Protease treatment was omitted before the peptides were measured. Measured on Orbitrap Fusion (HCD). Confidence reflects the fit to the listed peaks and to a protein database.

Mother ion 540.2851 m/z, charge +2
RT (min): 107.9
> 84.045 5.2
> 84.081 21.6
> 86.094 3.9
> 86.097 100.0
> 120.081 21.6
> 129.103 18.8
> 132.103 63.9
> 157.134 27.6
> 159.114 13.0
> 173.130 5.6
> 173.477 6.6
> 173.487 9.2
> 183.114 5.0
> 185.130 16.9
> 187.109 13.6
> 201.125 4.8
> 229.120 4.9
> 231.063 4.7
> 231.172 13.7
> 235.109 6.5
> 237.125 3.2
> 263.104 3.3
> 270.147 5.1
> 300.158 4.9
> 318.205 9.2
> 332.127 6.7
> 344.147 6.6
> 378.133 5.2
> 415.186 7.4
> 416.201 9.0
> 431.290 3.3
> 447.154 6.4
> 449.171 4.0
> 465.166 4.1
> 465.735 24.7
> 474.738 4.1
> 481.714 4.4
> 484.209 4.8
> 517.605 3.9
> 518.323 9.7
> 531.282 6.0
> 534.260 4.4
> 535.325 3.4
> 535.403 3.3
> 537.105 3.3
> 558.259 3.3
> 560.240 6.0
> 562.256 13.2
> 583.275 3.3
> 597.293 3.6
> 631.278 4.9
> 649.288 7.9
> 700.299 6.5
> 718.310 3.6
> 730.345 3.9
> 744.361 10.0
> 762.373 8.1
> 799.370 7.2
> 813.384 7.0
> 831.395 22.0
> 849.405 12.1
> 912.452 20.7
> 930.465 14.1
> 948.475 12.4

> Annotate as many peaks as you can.
L/I immonium 86.097 | F immonium 120.081 | y1 132.103 | a2 157.134 | int(SV-28) 159.114 | int(SI-28) 173.130 | int(SI-18) 183.114 | b2 185.130 | int(SV) 187.109 | int(SI) 201.125 | int(LD) 229.120 | int(DD) 231.063 | y2 231.172 | int(FS) 235.109 | int(DF) 263.104 | b3 300.158 | y3 318.205 | int(LDD) 344.147 | int(DDF) 378.133 | b4 415.186 | y4 431.290 | int(DDFS) 465.166 | y5 518.323 | p-18^2 531.282 | a5 534.260 | b5 562.256 | b6-18 631.278 | b6 649.288 | b7-18 744.361 | b7 762.373 | b8-18 831.395 | b8 849.405 | b9-18 930.465 | b9 948.475

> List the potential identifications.
ALDDFSISVL
Estimated probability: 99%

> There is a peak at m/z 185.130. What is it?
m/z 185.130 is due to b2, that is, the first 2 residues (AL), charge 1+.